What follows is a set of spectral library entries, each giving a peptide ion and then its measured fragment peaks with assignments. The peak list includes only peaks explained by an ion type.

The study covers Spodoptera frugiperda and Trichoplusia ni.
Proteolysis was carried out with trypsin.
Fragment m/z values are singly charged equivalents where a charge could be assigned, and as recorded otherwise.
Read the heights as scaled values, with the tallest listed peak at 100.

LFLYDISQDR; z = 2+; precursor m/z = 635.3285
120.081:21.1 = immonium F
136.076:10.1 = immonium Y
175.119:9.8 = y1
233.165:59.2 = a2
249.160:7.3 = int. LY-CO
261.160:56.8 = b2
277.155:3.0 = int. LY
279.097:1.0 = int. YD
290.149:1.1 = y2
374.244:7.6 = b3
392.180:5.6 = int. LYD
488.214:3.1 = y4-NH3
505.237:20.1 = y4
618.321:34.8 = y5
733.348:54.2 = y6
896.412:95.7 = y7
1009.496:100.0 = y8
1156.563:16.3 = y9
How sure: confident

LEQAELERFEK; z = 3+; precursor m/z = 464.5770
120.081:60.4 = immonium F
129.102:29.8 = y1-H2O
130.086:19.1 = y1-NH3
147.113:30.8 = y1
215.139:49.8 = a2
243.134:21.1 = b2
566.298:29.5 = y9-H2O^2+
575.305:10.5 = y9^2+
579.327:8.4 = y4
708.370:30.0 = y5
821.456:24.1 = y6
950.498:25.7 = y7
1021.528:71.2 = y8
1132.572:100.0 = y9-NH3
1260.623:26.6 = y10-H2O
1278.635:21.4 = y10
How sure: confident

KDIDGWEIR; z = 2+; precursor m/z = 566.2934
175.119:15.6 = y1
226.118:9.3 = b2-H2O
227.102:6.7 = b2-NH3
244.130:9.0 = b2
288.204:17.5 = y2
340.186:3.3 = b3-NH3
357.214:6.1 = b3
417.244:2.0 = y3
472.240:7.1 = b4
603.321:1.9 = y4
660.348:52.5 = y5
775.372:44.2 = y6
844.386:2.1 = b7
888.456:49.0 = y7
1003.484:100.0 = y8
1131.581:81.5 = precursor
How sure: confident